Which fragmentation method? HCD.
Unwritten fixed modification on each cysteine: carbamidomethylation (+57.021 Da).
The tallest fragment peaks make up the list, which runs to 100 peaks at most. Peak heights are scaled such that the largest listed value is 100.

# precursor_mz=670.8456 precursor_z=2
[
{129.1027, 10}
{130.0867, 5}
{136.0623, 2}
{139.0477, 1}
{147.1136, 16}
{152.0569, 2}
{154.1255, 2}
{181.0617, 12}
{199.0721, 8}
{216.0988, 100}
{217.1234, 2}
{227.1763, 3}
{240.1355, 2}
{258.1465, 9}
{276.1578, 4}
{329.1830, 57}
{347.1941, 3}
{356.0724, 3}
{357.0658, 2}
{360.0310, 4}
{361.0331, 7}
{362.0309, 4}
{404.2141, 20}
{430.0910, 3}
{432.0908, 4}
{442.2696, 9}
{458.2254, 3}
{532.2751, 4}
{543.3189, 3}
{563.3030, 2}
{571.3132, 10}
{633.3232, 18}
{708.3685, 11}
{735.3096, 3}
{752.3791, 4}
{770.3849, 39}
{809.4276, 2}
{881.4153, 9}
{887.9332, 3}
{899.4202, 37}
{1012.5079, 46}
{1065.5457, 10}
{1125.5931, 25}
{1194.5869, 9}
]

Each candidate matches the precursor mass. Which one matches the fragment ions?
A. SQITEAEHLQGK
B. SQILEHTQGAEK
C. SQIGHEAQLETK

SQILEHTQGAEK (B). In terms of matched b and y ions, the counts are 7 for A, 19 for B and 7 for C.

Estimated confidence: 99%
Assigned peaks: 147.1136 -> y1+, 276.1578 -> y2+, 347.1941 -> y3+, 404.2141 -> y4+, 532.2751 -> y5+, 633.3232 -> y6+, 770.3849 -> y7+, 899.4202 -> y8+, 1012.5079 -> y9+, 1125.5931 -> y10+, 563.3030 -> y10++, 216.0988 -> b2+, 329.1830 -> b3+, 442.2696 -> b4+, 571.3132 -> b5+, 708.3685 -> b6+, 809.4276 -> b7+, 1065.5457 -> b10+, 1194.5869 -> b11+, 129.1027 -> y1-H2O+, 130.0867 -> y1-NH3+, 258.1465 -> y2-H2O+, 752.3791 -> y7-H2O+, 881.4153 -> y8-H2O+, 199.0721 -> b2-NH3+, 543.3189 -> a5+, 227.1763 -> int(IL)